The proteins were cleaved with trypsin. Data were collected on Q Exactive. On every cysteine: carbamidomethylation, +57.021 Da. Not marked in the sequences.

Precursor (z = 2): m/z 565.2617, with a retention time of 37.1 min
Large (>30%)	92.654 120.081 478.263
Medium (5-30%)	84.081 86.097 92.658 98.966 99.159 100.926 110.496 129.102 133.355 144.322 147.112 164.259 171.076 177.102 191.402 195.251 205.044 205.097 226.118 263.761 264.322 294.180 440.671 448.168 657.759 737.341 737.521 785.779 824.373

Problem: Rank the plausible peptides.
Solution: FGTSGSDPSFK (99%)

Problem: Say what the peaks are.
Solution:
m/z 84.08: imm(K-NH3)
m/z 120.08: imm(F)
m/z 129.10: y1-H2O
m/z 147.11: y1
m/z 177.10: a2
m/z 205.10: b2
m/z 294.18: y2
m/z 478.26: y4
m/z 737.34: y7
m/z 824.37: y8

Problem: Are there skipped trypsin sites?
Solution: The peptide contains none.